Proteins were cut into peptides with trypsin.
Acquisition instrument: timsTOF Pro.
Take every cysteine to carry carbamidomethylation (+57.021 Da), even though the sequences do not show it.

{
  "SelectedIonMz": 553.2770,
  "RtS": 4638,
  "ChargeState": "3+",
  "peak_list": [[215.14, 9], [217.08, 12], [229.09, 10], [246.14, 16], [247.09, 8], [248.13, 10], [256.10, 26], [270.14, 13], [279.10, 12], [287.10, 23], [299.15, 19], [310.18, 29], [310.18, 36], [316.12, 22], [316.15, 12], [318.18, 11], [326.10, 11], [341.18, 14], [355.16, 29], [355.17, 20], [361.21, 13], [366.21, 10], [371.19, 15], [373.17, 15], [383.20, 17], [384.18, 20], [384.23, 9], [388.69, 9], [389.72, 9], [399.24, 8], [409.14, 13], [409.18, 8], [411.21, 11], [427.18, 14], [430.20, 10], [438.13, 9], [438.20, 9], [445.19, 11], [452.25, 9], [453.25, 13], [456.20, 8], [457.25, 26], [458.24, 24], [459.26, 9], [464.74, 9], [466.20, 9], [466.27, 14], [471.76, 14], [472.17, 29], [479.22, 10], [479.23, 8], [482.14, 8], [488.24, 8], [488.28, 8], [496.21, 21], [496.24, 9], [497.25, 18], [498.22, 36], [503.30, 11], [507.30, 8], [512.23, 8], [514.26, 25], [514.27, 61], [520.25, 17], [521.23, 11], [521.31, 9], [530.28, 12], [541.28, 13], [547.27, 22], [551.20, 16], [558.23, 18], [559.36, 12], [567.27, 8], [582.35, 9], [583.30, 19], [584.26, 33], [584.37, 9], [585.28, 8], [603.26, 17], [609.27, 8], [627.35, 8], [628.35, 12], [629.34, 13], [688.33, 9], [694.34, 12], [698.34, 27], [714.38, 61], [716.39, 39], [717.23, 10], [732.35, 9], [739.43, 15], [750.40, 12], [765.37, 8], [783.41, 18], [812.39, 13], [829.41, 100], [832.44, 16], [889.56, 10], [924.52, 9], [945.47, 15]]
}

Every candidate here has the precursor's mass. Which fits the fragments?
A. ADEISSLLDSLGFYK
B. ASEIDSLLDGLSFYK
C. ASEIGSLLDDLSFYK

Selected: A, ADEISSLLDSLGFYK. b and y ions matched to peaks: 9 for A, 6 for B and 2 for C.

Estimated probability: 99%
Ions assigned: 310.18 [y(2)]; 457.25 [y(3)]; 514.27 [y(4)]; 627.35 [y(5)]; 714.38 [y(6)]; 829.41 [y(7)]; 471.76 [y(8)^2+]; 316.12 [b(3)]; 603.26 [b(6)]; 812.39 [y(7)-NH3]; 498.22 [b(5)-H2O]; 698.34 [b(7)-H2O]; 547.27 [parent-H2O^3+]; 373.17 [int. DSLG]